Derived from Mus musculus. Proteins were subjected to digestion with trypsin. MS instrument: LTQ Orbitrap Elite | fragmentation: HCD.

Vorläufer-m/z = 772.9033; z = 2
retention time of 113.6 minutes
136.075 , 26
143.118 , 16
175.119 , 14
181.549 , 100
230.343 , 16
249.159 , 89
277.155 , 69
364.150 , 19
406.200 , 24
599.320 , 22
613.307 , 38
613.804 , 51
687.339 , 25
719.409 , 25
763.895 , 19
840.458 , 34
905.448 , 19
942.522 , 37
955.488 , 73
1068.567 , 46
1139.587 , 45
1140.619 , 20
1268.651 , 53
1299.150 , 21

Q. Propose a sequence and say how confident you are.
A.
1. LYEALDLQSAFFK | very high

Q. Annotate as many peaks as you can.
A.
| m/z | ion |
|---|---|
| 136.08 | immonium Y |
| 249.16 | a2+ |
| 277.16 | b2+ |
| 364.15 | int(YEA) |
| 406.20 | b3+ |
| 599.32 | y5+ |
| 687.34 | b6-H2O+ |
| 763.90 | precursor-H2O++ |
| 840.46 | y7+ |
| 955.49 | y8+ |
| 1068.57 | y9+ |
| 1139.59 | y10+ |
| 1268.65 | y11+ |

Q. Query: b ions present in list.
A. b2 and b3.

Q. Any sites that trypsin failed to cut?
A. There are none.

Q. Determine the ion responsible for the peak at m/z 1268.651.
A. The peak at m/z 1268.651 is assigned to y11+, which represents the last 11 residues (EALDLQSAFFK), charge 1+.